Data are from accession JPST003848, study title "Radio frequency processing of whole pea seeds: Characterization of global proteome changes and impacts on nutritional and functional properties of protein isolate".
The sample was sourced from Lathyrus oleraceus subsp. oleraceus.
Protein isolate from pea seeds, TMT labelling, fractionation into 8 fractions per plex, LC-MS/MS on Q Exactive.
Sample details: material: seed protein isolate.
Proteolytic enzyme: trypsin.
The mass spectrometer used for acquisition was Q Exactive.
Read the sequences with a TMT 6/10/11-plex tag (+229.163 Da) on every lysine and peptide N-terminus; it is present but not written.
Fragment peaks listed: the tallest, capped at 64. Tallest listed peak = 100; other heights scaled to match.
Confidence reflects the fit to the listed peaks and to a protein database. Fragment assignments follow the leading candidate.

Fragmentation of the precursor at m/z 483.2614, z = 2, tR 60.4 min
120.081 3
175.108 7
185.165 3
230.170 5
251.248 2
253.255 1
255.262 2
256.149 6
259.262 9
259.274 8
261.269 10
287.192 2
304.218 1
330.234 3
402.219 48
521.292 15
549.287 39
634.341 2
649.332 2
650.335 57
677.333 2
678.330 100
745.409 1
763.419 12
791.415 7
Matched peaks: imm. F (120.081) | y2+ (175.108) | tag ion (230.170) | b1+ (287.192) | b2+ (402.219) | a3+ (521.292) | b3+ (549.287) | a4+ (650.335) | b4+ (678.330) | a5+ (763.419) | b5+ (791.415)
Peptide candidates: {"GDFELVG": "95%"}
Modifications: only the fixed ones
Molecular formula: C41[13C]4H69N8[15N]O14
Error: +1.4 ppm
Explained intensity: 85%
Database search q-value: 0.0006
Cleavage: one end was not made by the enzyme
Order not fixed by the main ion series: V6-G7